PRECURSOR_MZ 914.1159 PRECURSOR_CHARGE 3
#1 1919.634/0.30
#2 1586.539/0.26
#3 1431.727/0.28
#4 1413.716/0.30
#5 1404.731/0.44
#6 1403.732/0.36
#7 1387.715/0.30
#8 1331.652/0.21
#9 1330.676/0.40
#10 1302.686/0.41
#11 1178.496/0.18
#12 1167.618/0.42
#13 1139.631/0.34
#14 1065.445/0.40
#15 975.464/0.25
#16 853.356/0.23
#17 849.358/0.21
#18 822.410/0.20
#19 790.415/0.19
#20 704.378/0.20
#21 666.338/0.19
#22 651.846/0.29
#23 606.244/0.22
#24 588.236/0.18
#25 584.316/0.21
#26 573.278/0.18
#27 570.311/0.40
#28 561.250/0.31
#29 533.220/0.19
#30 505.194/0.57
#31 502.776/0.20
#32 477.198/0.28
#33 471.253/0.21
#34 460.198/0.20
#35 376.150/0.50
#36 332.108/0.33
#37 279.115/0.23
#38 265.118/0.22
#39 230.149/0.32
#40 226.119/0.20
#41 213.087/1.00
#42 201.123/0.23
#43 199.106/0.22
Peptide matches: {"AGVKDYRLTYYTPDYETKDTDIL": "90%"}
Chemical formula: C124H186N28O42; Precursor mass error: -0.8 ppm; Explained intensity: 45%; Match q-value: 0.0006; Neutral mass: 2739.326 Da; Residues whose order the peaks leave open: A1-D5, Y6-R7, L8-T9, P13-D14, Y15-T17, K18-L23
Assigned peaks:
internal DTD: 332.108
internal PDY: 376.150
b5: 471.253
internal YTPD: 477.198
b9^2+: 502.776
internal PDYE: 505.194
b10^2+: 584.316
internal PDYET: 606.244
y6: 704.378
b7: 790.415
b14^2+: 822.410
b10: 1167.618
a11: 1302.686
b11: 1330.676
a12: 1403.732
a12 isotope: 1404.731
b12-H2O: 1413.716
b12: 1431.727

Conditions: The sample was obtained from Medicago x varia. The peptides under study were measured in the absence of a protease digestion step.